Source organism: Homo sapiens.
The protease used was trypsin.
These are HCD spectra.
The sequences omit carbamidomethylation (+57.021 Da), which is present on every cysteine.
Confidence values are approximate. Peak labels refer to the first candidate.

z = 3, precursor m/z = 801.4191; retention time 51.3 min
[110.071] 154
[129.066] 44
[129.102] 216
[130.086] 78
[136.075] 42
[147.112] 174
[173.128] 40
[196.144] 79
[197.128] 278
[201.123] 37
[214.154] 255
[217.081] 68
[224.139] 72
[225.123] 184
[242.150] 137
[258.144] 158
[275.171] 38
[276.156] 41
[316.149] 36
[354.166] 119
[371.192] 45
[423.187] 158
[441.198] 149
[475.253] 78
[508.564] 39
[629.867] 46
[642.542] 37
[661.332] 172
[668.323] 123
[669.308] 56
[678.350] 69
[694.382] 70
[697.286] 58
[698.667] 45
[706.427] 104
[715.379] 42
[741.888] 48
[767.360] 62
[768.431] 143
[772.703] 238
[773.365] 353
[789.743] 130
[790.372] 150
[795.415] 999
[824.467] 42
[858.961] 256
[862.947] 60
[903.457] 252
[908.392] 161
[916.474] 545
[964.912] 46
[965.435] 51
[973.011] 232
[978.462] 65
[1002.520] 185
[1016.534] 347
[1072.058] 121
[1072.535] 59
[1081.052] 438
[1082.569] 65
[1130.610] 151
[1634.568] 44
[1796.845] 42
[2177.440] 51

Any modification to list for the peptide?
No, nothing to report.

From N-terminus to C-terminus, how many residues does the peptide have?
20 residues in total.

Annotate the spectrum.
* 147.112 = y1 +K
* 276.156 = y2 +E
* 475.253 = y4 +AQ
* 661.332 = y5 +W
* 790.372 = y6 +E
* 903.457 = y7 +L
* 1002.520 = y8 +V
* 1130.610 = y9 +K
* 629.867 = y10²⁺ +K
* 694.382 = y11²⁺ +E
* 858.961 = y14²⁺ +LTD
* 916.474 = y15²⁺ +D
* 973.011 = y16²⁺ +L
* 1016.534 = y17²⁺ +S
* 1081.052 = y18²⁺ +E
* 242.150 = b2 +QL
* 371.192 = b3 +E
* 129.102 = y1-H2O
* 130.086 = y1-NH3
* 258.144 = y2-H2O
* 1072.058 = y18-H2O²⁺
* 1072.535 = y18-NH3²⁺
* 224.139 = b2-H2O
* 225.123 = b2-NH3
* 354.166 = b3-NH3
* 441.198 = b4-NH3
* 668.323 = b6-H2O
* 669.308 = b6-NH3
* 741.888 = b13-NH3²⁺
* 862.947 = b15-NH3²⁺
* 214.154 = a2
* 795.415 = p-H2O³⁺
* 173.128 = int. SL-CO
* 201.123 = int. SL
* 217.081 = int. ES
* 316.149 = int. SLD

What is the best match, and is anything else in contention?
#1 QLESLDLTDEKKVLEWAQEK	99%

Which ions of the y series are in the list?
y1, y2, y4, y5, y6, y7, y8, y9, y10, y11, y14, y15, y16, y17 and y18.

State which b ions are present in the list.
b2 and b3.